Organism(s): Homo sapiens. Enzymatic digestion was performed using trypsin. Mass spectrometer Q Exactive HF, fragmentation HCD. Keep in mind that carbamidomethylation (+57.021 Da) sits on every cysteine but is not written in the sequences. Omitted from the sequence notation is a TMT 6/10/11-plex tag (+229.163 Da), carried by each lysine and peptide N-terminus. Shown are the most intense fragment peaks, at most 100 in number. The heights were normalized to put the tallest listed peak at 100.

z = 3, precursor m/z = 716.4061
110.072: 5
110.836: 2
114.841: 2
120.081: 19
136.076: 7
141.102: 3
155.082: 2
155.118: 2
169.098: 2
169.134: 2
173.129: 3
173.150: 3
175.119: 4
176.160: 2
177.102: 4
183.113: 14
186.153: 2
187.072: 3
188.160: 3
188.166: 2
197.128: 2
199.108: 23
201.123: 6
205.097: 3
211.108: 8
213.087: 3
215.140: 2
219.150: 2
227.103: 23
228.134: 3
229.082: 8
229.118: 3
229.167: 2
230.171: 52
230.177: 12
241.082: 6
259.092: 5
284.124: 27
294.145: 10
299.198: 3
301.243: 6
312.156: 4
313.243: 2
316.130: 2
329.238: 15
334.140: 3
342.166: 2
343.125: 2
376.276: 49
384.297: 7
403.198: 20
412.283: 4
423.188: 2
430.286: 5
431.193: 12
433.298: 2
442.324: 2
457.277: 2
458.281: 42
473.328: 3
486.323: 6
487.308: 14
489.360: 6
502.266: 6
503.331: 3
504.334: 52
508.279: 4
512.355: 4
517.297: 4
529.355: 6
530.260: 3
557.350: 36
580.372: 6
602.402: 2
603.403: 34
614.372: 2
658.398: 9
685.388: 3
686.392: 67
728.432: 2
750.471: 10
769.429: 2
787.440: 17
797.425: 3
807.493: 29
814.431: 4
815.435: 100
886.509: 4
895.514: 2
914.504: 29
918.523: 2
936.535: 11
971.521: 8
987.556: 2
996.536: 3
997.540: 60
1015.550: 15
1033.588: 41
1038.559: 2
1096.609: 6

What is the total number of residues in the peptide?
Residues: 15.

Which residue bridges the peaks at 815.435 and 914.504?
Spacing 99.069 -> valine (V), residue mass 99.068.

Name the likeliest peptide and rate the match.
1. VEVEEVTVPEGFVQK: 0.99

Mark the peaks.
y1 at 376.276 | y2 at 504.334 | y3 at 603.403 | y4 at 750.471 | y5 at 807.493 | y6 at 936.535 | y7 at 1033.588 | y7++ at 517.297 | b1 at 329.238 | b2 at 458.281 | b3 at 557.350 | b4 at 686.392 | b5 at 815.435 | b6 at 914.504 | b7 at 1015.550 | y2-H2O at 486.323 | y2-NH3 at 487.308 | y6-H2O at 918.523 | b5-H2O at 797.425 | b7-H2O at 997.540 | b8-H2O at 1096.609 | a1 at 301.243 | a2 at 430.286 | a3 at 529.355 | a4 at 658.398 | a5 at 787.440 | a6 at 886.509 | a7 at 987.556 | int. VP-CO at 169.134 | int. VT-CO at 173.129 | int. GF-CO at 177.102 | int. VT-H2O at 183.113 | int. EG at 187.072 | int. VP at 197.128 | int. PE-CO at 199.108 | int. VT at 201.123 | int. GF at 205.097 | int. EV-H2O at 211.108 | int. PE at 227.103 | int. VQ at 228.134 | int. EV at 229.118 | int. EE-H2O at 241.082 | int. EE at 259.092 | int. PEG at 284.124 | int. EGF-H2O at 316.130 | int. EGF at 334.140 | int. PEGF at 431.193 | int. PEGFV at 530.260 | immonium F at 120.081 | cleaved tag at 230.171

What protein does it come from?
L-fucose kinase (FCSK, Q8N0W3), residues 908 to 922.

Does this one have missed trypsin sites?
No site was missed.